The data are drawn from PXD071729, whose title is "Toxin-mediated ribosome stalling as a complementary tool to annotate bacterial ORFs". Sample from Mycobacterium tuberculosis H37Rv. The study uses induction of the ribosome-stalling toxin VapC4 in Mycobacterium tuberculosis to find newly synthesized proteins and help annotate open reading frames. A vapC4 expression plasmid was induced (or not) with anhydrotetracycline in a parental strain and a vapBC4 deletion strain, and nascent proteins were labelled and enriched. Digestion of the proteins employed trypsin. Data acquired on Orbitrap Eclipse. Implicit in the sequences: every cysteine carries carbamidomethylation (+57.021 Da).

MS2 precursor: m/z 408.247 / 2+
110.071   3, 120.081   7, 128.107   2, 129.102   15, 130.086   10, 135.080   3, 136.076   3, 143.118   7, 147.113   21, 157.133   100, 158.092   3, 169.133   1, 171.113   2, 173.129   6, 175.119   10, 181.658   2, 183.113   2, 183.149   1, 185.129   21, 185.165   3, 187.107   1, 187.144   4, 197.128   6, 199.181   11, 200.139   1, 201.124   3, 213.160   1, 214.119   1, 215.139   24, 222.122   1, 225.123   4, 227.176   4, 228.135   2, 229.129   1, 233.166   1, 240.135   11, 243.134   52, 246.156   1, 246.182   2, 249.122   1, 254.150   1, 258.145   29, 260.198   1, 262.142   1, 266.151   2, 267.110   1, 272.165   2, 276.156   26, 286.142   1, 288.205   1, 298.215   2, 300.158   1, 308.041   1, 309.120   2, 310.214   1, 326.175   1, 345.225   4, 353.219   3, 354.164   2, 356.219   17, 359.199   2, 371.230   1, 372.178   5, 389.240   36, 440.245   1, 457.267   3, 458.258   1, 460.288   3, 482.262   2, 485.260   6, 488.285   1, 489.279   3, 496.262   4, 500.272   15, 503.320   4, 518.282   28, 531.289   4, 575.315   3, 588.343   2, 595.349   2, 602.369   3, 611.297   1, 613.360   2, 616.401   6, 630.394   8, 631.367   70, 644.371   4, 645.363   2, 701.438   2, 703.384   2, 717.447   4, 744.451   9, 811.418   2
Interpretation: ALLELEK - 99%
Chemical formula: C37H66N8O12 | Matched intensity: 73% | Cleavages seen: 6 of 6 | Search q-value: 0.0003 | Protein: Methylated-DNA--protein-cysteine methyltransferase (ogt, P9WJW5) | Observed mass: 814.479 Da | Order taken from the database: none
Ions assigned: 147.113 y1, 276.156 y2, 389.240 y3, 518.282 y4, 631.367 y5, 744.451 y6, 185.129 b2, 298.215 b3, 129.102 y1-H2O, 130.086 y1-NH3, 258.145 y2-H2O, 371.230 y3-H2O, 500.272 y4-H2O, 613.360 y5-H2O, 157.133 a2, 199.181 int LL-CO, 215.139 int LE-CO, 225.123 int LE-H2O, 227.176 int LL, 243.134 int LE, 354.164 int ELE-H2O, 356.219 int LLE, 372.178 int ELE, 485.260 int LELE